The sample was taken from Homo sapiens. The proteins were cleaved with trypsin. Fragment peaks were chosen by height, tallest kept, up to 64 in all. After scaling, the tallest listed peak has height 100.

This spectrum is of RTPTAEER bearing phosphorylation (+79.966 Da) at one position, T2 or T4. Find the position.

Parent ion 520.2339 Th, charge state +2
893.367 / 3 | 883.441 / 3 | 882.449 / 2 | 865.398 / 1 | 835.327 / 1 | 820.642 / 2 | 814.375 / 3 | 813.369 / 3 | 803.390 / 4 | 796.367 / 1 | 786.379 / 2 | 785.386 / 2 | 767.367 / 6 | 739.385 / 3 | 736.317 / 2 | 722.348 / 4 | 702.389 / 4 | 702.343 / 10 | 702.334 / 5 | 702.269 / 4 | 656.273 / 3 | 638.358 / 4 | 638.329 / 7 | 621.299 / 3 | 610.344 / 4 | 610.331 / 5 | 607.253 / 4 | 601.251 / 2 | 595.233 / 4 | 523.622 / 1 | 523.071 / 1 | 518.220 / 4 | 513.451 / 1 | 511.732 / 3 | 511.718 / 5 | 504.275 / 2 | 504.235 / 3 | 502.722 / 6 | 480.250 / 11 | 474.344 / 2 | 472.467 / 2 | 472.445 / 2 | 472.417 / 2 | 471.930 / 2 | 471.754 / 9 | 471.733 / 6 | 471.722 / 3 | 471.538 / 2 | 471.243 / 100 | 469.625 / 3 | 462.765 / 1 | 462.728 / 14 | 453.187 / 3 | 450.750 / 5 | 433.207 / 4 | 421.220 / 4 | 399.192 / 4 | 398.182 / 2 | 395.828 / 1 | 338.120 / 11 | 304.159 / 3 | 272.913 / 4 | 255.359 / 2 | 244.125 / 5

Site assignment: T2 (RT[+79.9663]PTAEER). The assignment to T2 agrees with b2 at 338.120 and y6 at 702.343, while the assignment to T4 does not.

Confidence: near certain, 99%
Ions assigned:
ion	m/z
y2	304.159
y3	433.207
y4	504.235
y6	702.343
b2	338.120
b5	607.253
b6	736.317
y7-H3PO4	785.386
b4-H2O	518.220
b6-H3PO4	638.329
b7-H3PO4	767.367
precursor-H3PO4++	471.243
precursor-NH3++	511.718